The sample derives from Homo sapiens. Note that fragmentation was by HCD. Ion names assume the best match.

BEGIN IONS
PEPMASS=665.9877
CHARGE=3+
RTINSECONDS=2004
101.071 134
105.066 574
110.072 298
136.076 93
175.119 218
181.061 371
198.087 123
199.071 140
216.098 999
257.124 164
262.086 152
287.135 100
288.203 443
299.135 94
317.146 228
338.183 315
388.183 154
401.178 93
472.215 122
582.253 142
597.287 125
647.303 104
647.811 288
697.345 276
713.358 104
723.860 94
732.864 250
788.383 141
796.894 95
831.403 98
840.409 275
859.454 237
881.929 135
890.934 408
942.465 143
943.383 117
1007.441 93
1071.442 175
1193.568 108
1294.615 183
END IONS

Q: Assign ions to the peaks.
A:
- y2, 257.124
- y4, 401.178
- y5, 472.215
- y7, 713.358
- y9, 942.465
- y12, 1193.568
- y12++, 597.287
- y13, 1294.615
- y13++, 647.811
- y14++, 697.345
- y15++, 732.864
- y16++, 796.894
- y17++, 840.409
- y18++, 890.934
- b2, 216.098
- b3, 317.146
- y15-H2O++, 723.860
- y16-NH3++, 788.383
- y17-H2O++, 831.403
- y18-H2O++, 881.929
- b2-H2O, 198.087
- b2-NH3, 199.071
- b3-H2O, 299.135
- internal SQA, 287.135
- internal TSQA, 388.183
- Q immonium, 101.071
- H immonium, 110.072

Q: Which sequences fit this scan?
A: SQTSQAVTGGHTQIQAGSHT (0.99)

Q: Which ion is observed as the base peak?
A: At m/z 216.098 the ion is b2, which denotes the first 2 residues (SQ), charge 1+.

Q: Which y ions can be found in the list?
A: y2, y4, y5, y7, y9, y12, y13, y14, y15, y16, y17 and y18.